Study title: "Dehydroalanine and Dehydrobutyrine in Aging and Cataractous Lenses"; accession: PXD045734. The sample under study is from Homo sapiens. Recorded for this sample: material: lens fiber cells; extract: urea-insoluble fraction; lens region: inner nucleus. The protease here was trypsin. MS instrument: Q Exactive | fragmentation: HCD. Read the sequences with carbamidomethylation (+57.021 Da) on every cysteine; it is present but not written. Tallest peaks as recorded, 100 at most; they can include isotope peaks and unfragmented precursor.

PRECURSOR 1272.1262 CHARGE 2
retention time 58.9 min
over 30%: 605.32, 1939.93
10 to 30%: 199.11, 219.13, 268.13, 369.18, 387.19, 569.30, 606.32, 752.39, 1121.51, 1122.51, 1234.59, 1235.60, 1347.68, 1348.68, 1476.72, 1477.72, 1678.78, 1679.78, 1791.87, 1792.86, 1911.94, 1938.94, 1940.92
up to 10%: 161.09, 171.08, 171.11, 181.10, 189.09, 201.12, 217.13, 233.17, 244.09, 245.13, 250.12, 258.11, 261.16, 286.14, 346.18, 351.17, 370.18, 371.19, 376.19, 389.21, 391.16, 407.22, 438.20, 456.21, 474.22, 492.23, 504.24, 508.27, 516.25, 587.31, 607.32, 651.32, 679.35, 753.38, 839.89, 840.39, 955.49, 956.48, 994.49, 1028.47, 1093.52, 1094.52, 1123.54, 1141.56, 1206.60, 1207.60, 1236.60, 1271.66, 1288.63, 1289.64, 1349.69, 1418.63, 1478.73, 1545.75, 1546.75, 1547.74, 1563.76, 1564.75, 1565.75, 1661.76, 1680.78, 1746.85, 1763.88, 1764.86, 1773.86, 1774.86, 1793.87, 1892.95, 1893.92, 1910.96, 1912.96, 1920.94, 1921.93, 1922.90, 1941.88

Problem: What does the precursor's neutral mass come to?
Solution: Neutral mass = 2 × (m/z − 1.00728) = 2542.238 Da.

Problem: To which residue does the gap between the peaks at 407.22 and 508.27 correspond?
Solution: Delta = 101.05; match: threonine (T) (residue mass 101.05).

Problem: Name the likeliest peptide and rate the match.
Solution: {"LFDQFFGEHLLESDLFPTSTSL": "almost certain"}

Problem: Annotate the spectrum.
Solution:
161.09,int TS-CO
171.08,int TS-H2O
171.11,int PT-CO
181.10,int PT-H2O
189.09,int TS
199.11,int PT
201.12,y2-H2O+
217.13,int FP-CO
219.13,y2+
233.17,a2+
244.09,int DQ
245.13,int FP
261.16,b2+
268.13,int PTS-H2O
286.14,int PTS
346.18,int FPT
376.19,b3+
387.19,int PTST
389.21,y4-H2O+
391.16,int FDQ
407.22,y4+
474.22,int PTSTS
504.24,b4+
508.27,y5+
587.31,y6-H2O+
605.32,y6+
606.32,y6+ isotope
607.32,y6+ 2nd isotope
651.32,b5+
752.39,y7+
753.38,y7+ isotope
839.89,b14++
840.39,b14++ isotope
1093.52,a9+
1094.52,a9+ isotope
1121.51,b9+
1122.51,b9+ isotope
1206.60,a10+
1207.60,a10+ isotope
1234.59,b10+
1235.60,b10+ isotope
1236.60,b10+ 2nd isotope
1347.68,b11+
1348.68,b11+ isotope
1349.69,b11+ 2nd isotope
1476.72,b12+
1477.72,b12+ isotope
1478.73,b12+ 2nd isotope
1545.75,b13-H2O+
1546.75,b13-H2O+ isotope
1547.74,b13-H2O+ 2nd isotope
1563.76,b13+
1564.75,b13+ isotope
1565.75,b13+ 2nd isotope
1661.76,b14-NH3+
1678.78,b14+
1679.78,b14+ isotope
1680.78,b14+ 2nd isotope
1763.88,a15+
1773.86,b15-H2O+
1774.86,b15-H2O+ isotope
1791.87,b15+
1792.86,b15+ isotope
1793.87,b15+ 2nd isotope
1892.95,y17+
1920.94,b16-H2O+
1921.93,b16-H2O+ isotope
1938.94,b16+
1939.93,b16+ isotope

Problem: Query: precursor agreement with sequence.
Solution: Taking 1272.1207 as the calculated m/z, the error equals +4.4 ppm.

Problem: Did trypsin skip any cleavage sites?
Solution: Zero.

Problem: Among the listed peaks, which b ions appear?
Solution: b2, b3, b4, b5, b9, b10, b11, b12, b13, b14, b15 and b16.